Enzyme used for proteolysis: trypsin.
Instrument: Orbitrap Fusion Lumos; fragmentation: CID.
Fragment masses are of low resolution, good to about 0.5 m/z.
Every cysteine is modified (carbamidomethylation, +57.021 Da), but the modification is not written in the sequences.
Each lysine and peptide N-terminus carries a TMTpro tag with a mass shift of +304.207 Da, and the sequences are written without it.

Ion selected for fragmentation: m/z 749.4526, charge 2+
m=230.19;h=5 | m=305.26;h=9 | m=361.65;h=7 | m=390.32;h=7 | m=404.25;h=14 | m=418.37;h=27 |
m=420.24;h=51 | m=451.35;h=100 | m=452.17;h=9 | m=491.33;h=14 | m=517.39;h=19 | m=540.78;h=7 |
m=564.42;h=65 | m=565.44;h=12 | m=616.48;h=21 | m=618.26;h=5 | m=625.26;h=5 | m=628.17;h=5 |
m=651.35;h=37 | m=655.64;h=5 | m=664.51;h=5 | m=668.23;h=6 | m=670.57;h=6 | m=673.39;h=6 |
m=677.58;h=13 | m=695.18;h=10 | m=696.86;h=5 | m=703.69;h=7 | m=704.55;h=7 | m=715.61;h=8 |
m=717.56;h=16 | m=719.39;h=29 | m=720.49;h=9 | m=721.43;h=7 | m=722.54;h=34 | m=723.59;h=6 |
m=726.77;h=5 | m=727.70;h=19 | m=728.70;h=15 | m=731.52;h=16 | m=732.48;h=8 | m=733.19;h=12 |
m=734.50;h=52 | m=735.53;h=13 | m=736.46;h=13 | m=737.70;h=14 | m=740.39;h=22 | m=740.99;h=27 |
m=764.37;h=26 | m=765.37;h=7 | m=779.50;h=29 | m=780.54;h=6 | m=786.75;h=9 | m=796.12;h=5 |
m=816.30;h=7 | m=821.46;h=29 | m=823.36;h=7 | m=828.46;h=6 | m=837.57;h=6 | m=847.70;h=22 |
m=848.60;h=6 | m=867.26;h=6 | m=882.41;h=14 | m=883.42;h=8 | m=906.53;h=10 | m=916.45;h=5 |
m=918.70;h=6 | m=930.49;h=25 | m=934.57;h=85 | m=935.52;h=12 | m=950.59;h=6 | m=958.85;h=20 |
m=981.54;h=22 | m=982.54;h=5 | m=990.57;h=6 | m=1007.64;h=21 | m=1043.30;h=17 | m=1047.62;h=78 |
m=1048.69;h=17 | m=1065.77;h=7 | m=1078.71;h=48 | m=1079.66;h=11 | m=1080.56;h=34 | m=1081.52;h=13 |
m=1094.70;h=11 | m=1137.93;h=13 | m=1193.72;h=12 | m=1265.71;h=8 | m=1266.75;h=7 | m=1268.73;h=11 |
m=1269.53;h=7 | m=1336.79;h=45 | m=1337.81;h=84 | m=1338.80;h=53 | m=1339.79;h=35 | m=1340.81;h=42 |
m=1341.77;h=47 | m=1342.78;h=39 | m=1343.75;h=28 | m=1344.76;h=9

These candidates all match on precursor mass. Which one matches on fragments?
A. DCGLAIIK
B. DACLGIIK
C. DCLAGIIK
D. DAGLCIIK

DACLGIIK (B). Match counts for b and y ions: 9 for A, 14 for B, 11 for C and 12 for D.

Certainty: 99%
Fragment assignments:
- 420.24: b1
- 451.35: y1
- 452.17: y1 isotope
- 491.33: b2
- 564.42: y2
- 565.44: y2 isotope
- 651.35: b3
- 677.58: y3
- 734.50: y4
- 735.53: y4 isotope
- 736.46: a4
- 740.39: parent-H2O++
- 764.37: b4
- 765.37: b4 isotope
- 821.46: b5
- 847.70: y5
- 848.60: y5 isotope
- 906.53: a6
- 916.45: b6-H2O
- 934.57: b6
- 935.52: b6 isotope
- 990.57: y6-NH3
- 1007.64: y6
- 1047.62: b7
- 1048.69: b7 isotope
- 1078.71: y7
- 1079.66: y7 isotope